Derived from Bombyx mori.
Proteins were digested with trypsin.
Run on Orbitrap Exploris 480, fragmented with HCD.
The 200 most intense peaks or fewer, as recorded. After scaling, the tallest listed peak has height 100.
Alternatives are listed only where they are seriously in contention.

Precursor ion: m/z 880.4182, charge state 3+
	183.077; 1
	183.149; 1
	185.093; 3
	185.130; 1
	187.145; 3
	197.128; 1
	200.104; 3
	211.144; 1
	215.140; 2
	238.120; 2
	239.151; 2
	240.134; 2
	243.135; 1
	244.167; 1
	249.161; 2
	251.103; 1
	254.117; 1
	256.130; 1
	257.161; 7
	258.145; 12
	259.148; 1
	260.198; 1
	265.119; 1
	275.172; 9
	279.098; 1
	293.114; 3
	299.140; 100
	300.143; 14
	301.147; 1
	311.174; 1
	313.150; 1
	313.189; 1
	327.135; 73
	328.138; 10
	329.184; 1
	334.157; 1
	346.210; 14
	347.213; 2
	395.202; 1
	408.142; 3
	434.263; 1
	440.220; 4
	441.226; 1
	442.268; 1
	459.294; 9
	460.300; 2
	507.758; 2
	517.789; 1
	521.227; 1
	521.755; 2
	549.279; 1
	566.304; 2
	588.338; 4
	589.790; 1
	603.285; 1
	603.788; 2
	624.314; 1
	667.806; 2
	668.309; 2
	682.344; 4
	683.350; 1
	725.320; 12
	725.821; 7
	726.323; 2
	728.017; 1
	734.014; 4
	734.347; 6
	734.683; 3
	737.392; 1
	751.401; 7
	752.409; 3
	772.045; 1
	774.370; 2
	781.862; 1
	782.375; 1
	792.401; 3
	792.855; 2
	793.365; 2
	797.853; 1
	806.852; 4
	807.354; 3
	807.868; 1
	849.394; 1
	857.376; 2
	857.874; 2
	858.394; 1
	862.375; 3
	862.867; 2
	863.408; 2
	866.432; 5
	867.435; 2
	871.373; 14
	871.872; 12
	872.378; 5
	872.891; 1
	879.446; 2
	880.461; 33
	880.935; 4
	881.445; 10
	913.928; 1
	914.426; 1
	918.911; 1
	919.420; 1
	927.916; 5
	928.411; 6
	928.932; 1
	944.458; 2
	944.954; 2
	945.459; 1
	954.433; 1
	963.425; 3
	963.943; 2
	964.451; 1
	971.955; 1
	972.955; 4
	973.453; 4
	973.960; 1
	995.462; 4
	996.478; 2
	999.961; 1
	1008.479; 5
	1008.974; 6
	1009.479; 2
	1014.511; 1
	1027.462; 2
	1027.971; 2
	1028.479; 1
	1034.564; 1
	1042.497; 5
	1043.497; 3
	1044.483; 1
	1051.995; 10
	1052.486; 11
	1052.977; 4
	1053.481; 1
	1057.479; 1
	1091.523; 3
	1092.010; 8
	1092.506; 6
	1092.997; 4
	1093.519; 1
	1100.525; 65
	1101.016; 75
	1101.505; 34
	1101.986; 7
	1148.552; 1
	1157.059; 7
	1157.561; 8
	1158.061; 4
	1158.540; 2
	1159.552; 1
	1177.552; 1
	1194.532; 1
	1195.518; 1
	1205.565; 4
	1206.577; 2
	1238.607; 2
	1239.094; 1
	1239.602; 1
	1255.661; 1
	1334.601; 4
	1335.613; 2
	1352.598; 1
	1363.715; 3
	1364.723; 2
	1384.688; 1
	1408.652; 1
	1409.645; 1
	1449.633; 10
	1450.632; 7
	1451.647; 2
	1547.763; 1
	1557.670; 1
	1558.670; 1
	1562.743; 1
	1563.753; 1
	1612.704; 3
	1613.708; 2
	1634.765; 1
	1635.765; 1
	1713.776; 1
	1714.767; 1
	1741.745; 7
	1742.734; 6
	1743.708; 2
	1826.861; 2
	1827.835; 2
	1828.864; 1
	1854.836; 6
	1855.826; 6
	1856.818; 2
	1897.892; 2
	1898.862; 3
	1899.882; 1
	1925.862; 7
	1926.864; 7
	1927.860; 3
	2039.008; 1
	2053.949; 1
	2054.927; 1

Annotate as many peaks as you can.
[(275.172, "y2"), (346.210, "y3"), (459.294, "y4"), (588.338, "y5"), (751.401, "y6"), (866.432, "y7"), (995.462, "y8"), (1158.540, "y9"), (1408.652, "y11"), (944.458, "y15^2"), (972.955, "y16^2"), (1008.479, "y17^2"), (1051.995, "y18^2"), (1100.525, "y19^2"), (734.014, "y19^3"), (1157.059, "y20^2"), (1238.607, "y21^2"), (327.135, "b2"), (440.220, "b3"), (624.314, "b5"), (257.161, "y2-H2O"), (258.145, "y2-NH3"), (329.184, "y3-NH3"), (442.268, "y4-NH3"), (849.394, "y7-NH3"), (963.943, "y16-H2O^2"), (999.961, "y17-NH3^2"), (1091.523, "y19-H2O^2"), (1092.010, "y19-NH3^2"), (1148.552, "y20-NH3^2"), (299.140, "a2"), (183.149, "IP-CO internal"), (185.093, "PS internal"), (185.130, "LA internal"), (200.104, "AQ internal"), (211.144, "IP internal"), (215.140, "EL-CO internal"), (238.120, "PSA-H2O internal"), (243.135, "EL internal"), (251.103, "SY internal"), (256.130, "PSA internal"), (265.119, "YE-CO internal"), (279.098, "DY internal"), (293.114, "YE internal"), (313.150, "PSAG internal"), (313.189, "LAQ internal"), (408.142, "YED internal"), (521.227, "DYEL internal"), (566.304, "PSAGPR internal"), (259.148, "y2-NH3+i"), (300.143, "a2+i"), (301.147, "a2+2i"), (328.138, "b2+i"), (347.213, "y3+i"), (441.226, "b3+i"), (460.300, "y4+i"), (734.347, "y19^3+i"), (734.683, "y19^3+2i"), (752.409, "y6+i"), (867.435, "y7+i"), (944.954, "y15^2+i"), (945.459, "y15^2+2i"), (964.451, "y16-H2O^2+i"), (973.453, "y16^2+i"), (973.960, "y16^2+2i"), (1008.974, "y17^2+i"), (1009.479, "y17^2+2i"), (1092.506, "y19-NH3^2+i"), (1157.561, "y20^2+i"), (1158.061, "y20^2+2i"), (1159.552, "y9+i"), (1409.645, "y11+i")]

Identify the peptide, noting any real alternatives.
YYIPSAGPRPESYYEDYELAQK (99%)